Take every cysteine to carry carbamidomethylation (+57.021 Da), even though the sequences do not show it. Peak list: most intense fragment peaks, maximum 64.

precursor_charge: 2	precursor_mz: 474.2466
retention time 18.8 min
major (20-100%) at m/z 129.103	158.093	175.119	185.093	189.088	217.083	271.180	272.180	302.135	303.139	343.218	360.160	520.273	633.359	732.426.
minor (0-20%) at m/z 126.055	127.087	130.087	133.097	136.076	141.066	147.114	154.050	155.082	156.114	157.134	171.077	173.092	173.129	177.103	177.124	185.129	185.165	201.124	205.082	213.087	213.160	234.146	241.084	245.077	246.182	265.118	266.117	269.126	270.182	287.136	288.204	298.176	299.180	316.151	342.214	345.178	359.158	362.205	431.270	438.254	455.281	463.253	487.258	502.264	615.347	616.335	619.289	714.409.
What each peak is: -
Proposed sequence: no reliable match

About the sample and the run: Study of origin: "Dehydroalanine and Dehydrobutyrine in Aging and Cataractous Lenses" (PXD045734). This one is from Homo sapiens. Sample conditions: material: lens fiber cells; extract: urea-insoluble fraction. Protease for the digest: trypsin. Instrument: Q Exactive (fragmentation by HCD).